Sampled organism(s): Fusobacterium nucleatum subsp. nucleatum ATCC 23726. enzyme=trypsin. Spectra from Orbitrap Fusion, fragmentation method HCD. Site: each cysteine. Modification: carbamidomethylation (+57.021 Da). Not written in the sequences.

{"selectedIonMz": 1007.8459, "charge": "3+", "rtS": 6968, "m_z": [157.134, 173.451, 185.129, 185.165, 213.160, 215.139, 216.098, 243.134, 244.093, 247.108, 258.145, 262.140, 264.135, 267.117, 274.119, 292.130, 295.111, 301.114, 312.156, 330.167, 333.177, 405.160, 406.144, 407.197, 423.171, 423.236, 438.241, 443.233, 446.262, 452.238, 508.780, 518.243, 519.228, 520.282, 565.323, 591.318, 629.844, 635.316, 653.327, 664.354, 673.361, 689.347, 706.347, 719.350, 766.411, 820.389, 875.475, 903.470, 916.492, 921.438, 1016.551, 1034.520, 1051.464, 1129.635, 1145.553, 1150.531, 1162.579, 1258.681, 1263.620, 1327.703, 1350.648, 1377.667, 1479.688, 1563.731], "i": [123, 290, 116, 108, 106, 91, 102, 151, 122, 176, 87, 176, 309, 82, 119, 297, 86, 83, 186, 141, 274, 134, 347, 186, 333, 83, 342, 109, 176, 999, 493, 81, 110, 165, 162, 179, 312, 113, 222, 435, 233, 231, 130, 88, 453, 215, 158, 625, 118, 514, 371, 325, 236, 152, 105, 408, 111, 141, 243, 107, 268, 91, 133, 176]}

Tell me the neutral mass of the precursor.
3020.516 Da; that is (m/z − 1.00728) times 3.

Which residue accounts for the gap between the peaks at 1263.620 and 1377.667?
The gap is 114.047, which matches asparagine (N), residue mass 114.043.

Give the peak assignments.
262.140,y2 +DK
333.177,y3 +A
446.262,y4 +L
689.347,y6 +NE
820.389,y7 +M
921.438,y8 +T
1034.520,y9 +L
1162.579,y10 +Q
1263.620,y11 +T
1377.667,y12 +N
1563.731,y14 +GE
185.129,b2 +AL
423.236,b4 +TH
653.327,b6 +TE
766.411,b7 +L
903.470,b8 +H
452.238,b8(2+)
1016.551,b9 +I
508.780,b9(2+)
1129.635,b10 +I
565.323,b10(2+)
1258.681,b11 +E
629.844,b11(2+)
673.361,b12(2+) +S
1145.553,y10-17
635.316,b6-18
443.233,b8-18(2+)
1327.703,b12-18
664.354,b12-18(2+)
157.134,a2
875.475,a8
215.139,internal LT
216.098,internal NT
243.134,internal EL
244.093,internal EN
258.145,internal SIG
301.114,internal GEN
312.156,internal IES-18
330.167,internal IES

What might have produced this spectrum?
#1 ALTHTELHIIESIGENTQLTMNELADK - 0.99

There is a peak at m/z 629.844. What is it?
m/z 629.844 = b11(2+); the first 11 residues (ALTHTELHIIE), charge 2+.

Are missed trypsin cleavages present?
Missed cleavages: none.